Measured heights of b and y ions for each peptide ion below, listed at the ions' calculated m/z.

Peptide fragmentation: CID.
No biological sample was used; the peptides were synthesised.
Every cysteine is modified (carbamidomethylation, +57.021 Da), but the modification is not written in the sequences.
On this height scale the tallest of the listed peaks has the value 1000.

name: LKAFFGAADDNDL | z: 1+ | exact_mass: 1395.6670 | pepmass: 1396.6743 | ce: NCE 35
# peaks
460.292   92 (b4) / 476.199   27 (y4) / 591.226   130 (y5) / 607.360   297 (b5) / 662.263   163 (y6)
664.382   151 (b6) / 733.300   106 (y7) / 735.419   473 (b7) / 790.321   593 (y8) / 806.456   701 (b8)
921.483   1000 (b9) / 937.390   754 (y9) / 1036.510   829 (b10) / 1084.458   209 (y10) / 1150.553   243 (b11)
1155.495   150 (y11) / 1265.580   780 (b12) / 1283.590   156 (y12)

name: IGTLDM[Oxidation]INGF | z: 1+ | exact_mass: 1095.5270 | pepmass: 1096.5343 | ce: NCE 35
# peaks
337.151   32 (y3) / 385.245   33 (b4) / 450.235   76 (y4) / 500.271   222 (b5) / 597.270   397 (y5)
647.307   532 (b6) / 712.297   216 (y6) / 760.391   849 (b7) / 825.381   160 (y7) / 874.434   738 (b8)
926.429   258 (y8) / 931.455   1000 (b9) / 983.450   126 (y9)

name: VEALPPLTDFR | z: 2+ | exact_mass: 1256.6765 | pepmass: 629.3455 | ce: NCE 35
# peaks
229.118   104 (b2) / 300.155   262 (b3) / 322.187   41 (y2) / 326.177   1 (y5^2+) / 374.703   3 (y6^2+)
413.239   302 (b4) / 423.229   221 (y7^2+) / 437.214   6 (y3) / 479.771   9 (y8^2+) / 510.292   14 (b5)
515.290   24 (y9^2+) / 538.262   13 (y4) / 579.811   7 (y10^2+) / 607.345   4 (b6) / 651.346   3 (y5)
720.429   10 (b7) / 748.399   40 (y6) / 821.477   6 (b8) / 845.452   1000 (y7) / 936.504   23 (b9)
958.536   42 (y8) / 1029.573   103 (y9) / 1083.572   3 (b10) / 1158.615   1 (y10)

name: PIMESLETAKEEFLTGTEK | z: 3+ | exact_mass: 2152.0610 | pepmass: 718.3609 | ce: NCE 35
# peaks
211.144   17 (b2) / 268.140   1 (y5^2+) / 276.155   3 (y2) / 342.185   12 (b3) / 377.203   6 (y3)
398.216   2 (y7^2+) / 434.225   17 (y4) / 471.227   22 (b4) / 535.272   29 (y5) / 550.786   4 (b10^2+)
558.259   6 (b5) / 591.306   22 (y10^2+) / 615.308   14 (b11^2+) / 626.825   14 (y11^2+) / 648.356   27 (y6)
671.343   9 (b6) / 677.348   17 (y12^2+) / 679.829   27 (b12^2+) / 741.870   15 (y13^2+) / 753.363   9 (b13^2+)
795.425   36 (y7) / 798.412   30 (y14^2+) / 800.386   17 (b7) / 809.905   6 (b14^2+) / 841.928   123 (y15^2+)
860.429   10 (b15^2+) / 888.940   5 (b16^2+) / 901.434   7 (b8) / 906.449   153 (y16^2+) / 924.467   29 (y8)
939.464   3 (b17^2+) / 972.471   1000 (b9) / 1003.985   4 (b18^2+) / 1053.510   34 (y9) / 1100.566   3 (b10)
1181.605   9 (y10) / 1229.608   1 (b11) / 1252.642   8 (y11) / 1353.690   5 (y12) / 1358.651   3 (b12)
1482.732   3 (y13)

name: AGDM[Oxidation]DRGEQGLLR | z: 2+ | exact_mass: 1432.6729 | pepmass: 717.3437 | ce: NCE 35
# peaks
244.093   5 (b3) / 288.203   22 (y2) / 358.208   6 (y6^2+) / 360.142   2 (b7^2+) / 391.128   17 (b4)
401.287   27 (y3) / 424.664   12 (b8^2+) / 458.309   47 (y4) / 464.770   844 (y8^2+) / 488.693   12 (b9^2+)
506.155   12 (b5) / 517.204   15 (b10^2+) / 522.283   67 (y9^2+) / 573.746   27 (b11^2+) / 586.367   294 (y5)
595.801   1000 (y10^2+) / 653.314   132 (y11^2+) / 662.256   63 (b6) / 772.431   136 (y7) / 848.320   152 (b8)
928.532   25 (y8) / 976.379   26 (b9) / 1033.400   18 (b10) / 1146.484   49 (b11) / 1259.568   103 (b12)

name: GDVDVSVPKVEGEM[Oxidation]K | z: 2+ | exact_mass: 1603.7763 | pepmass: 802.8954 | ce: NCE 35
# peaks
272.124   15 (b3) / 294.148   38 (y2) / 387.151   75 (b4) / 418.713   1 (y7^2+) / 423.191   59 (y3)
467.239   48 (y8^2+) / 480.212   81 (y4) / 486.219   82 (b5) / 560.289   32 (y10^2+) / 563.293   1 (b11^2+)
573.251   59 (b6) / 609.824   241 (y11^2+) / 656.325   6 (b13^2+) / 667.337   78 (y12^2+) / 672.320   98 (b7)
708.323   63 (y6) / 716.871   408 (y13^2+) / 774.385   9 (y14^2+) / 836.418   13 (y7) / 897.468   6 (b9)
933.471   1000 (y8) / 996.536   51 (b10) / 1032.539   126 (y9) / 1119.571   389 (y10) / 1125.579   97 (b11)
1182.600   3 (b12) / 1218.640   25 (y11) / 1311.643   81 (b13) / 1333.667   23 (y12) / 1432.735   1 (y13)
1458.678   13 (b14)

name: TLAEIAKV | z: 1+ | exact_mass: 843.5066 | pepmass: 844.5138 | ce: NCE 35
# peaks
246.181   58 (y2) / 286.176   216 (b3) / 317.218   286 (y3) / 415.219   928 (b4) / 430.302   315 (y4)
528.303   759 (b5) / 559.345   362 (y5) / 599.340   1000 (b6) / 630.382   384 (y6) / 727.435   670 (b7)
743.466   27 (y7)

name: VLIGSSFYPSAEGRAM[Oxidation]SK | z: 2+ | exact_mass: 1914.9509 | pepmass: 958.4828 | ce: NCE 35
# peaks
326.244   10 (b3) / 381.180   16 (y3) / 383.265   16 (b4) / 452.217   32 (y4) / 470.297   16 (b5)
476.729   3 (y9^2+) / 525.256   28 (y10^2+) / 557.329   12 (b6) / 606.788   26 (y11^2+) / 608.318   15 (y5)
665.340   135 (y6) / 680.322   23 (y12^2+) / 704.398   43 (b7) / 723.838   60 (y13^2+) / 767.354   41 (y14^2+)
768.396   47 (b15^2+) / 794.383   92 (y7) / 795.865   251 (y15^2+) / 841.914   13 (b16^2+) / 852.406   244 (y16^2+)
865.420   50 (y8) / 867.461   130 (b8) / 885.430   38 (b17^2+) / 908.949   97 (y17^2+) / 952.452   13 (y9)
964.514   3 (b9) / 1049.504   1000 (y10) / 1051.546   49 (b10) / 1122.583   12 (b11) / 1212.568   278 (y11)
1251.626   30 (b12) / 1308.647   2 (b13) / 1359.636   114 (y12) / 1446.668   77 (y13) / 1464.748   30 (b14)
1533.700   31 (y14) / 1535.785   20 (b15) / 1590.722   70 (y15) / 1682.821   22 (b16) / 1703.806   19 (y16)
1769.853   16 (b17) / 1816.890   1 (y17)

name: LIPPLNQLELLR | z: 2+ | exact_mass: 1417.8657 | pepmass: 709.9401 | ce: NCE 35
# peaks
227.175   5 (b2) / 288.203   2 (y2) / 324.228   2 (b3) / 386.240   1 (y6^2+) / 401.287   3 (y3)
421.281   6 (b4) / 443.261   408 (y7^2+) / 530.330   4 (y4) / 534.365   5 (b5) / 548.330   2 (y9^2+)
596.856   1000 (y10^2+) / 643.414   4 (y5) / 648.408   14 (b6) / 653.398   11 (y11^2+) / 771.472   8 (y6)
776.466   3 (b7) / 885.515   5 (y7) / 889.551   2 (b8) / 998.599   4 (y8) / 1018.593   2 (b9)
1095.652   5 (y9) / 1131.677   1 (b10) / 1192.705   21 (y10) / 1244.761   2 (b11) / 1305.789   1 (y11)

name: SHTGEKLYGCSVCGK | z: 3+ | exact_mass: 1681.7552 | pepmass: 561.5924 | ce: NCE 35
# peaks
163.577   1 (b3^2+) / 192.087   1 (b4^2+) / 204.134   11 (y2) / 225.098   260 (b2) / 232.120   2 (y4^2+)
256.609   2 (b5^2+) / 326.146   44 (b3) / 355.652   12 (y6^2+) / 364.165   37 (y3) / 377.198   17 (b7^2+)
383.167   7 (b4) / 458.730   33 (b8^2+) / 463.233   22 (y4) / 465.694   56 (y8^2+) / 487.241   16 (b9^2+)
512.210   30 (b5) / 522.236   40 (y9^2+) / 550.265   356 (y5) / 567.256   3 (b10^2+) / 586.284   40 (y10^2+)
610.772   14 (b11^2+) / 640.305   29 (b6) / 650.805   26 (y11^2+) / 660.306   10 (b12^2+) / 679.316   479 (y12^2+)
710.296   52 (y6) / 729.839   1000 (y13^2+) / 740.321   26 (b13^2+) / 753.389   15 (b7) / 767.317   170 (y7)
768.832   70 (b14^2+) / 798.369   1 (y14^2+) / 916.452   6 (b8) / 930.381   112 (y8) / 973.474   4 (b9)
1043.465   30 (y9) / 1133.504   1 (b10) / 1171.560   2 (y10) / 1220.536   1 (b11) / 1319.605   1 (b12)

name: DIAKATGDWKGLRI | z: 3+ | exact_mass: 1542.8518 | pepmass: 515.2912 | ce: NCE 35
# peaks
201.147   118 (y3^2+) / 229.118   49 (b2) / 250.147   1 (b5^2+) / 288.203   8 (y2) / 293.705   29 (y5^2+)
300.155   21 (b3) / 329.182   2 (b7^2+) / 386.695   1000 (b8^2+) / 386.745   1000 (y6^2+) / 401.287   28 (y3)
428.250   14 (b4) / 444.259   11 (y7^2+) / 458.309   532 (y4) / 499.287   28 (b5) / 523.293   27 (y9^2+)
558.812   182 (y10^2+) / 572.293   7 (b11^2+) / 586.404   83 (y5) / 600.335   16 (b6) / 622.859   109 (y11^2+)
628.835   4 (b12^2+) / 657.357   28 (b7) / 658.378   554 (y12^2+) / 706.886   13 (b13^2+) / 714.920   2 (y13^2+)
772.384   509 (b8) / 772.483   509 (y6) / 887.510   1 (y7) / 944.531   5 (y8) / 958.463   29 (b9)
1045.579   5 (y9) / 1116.616   6 (y10)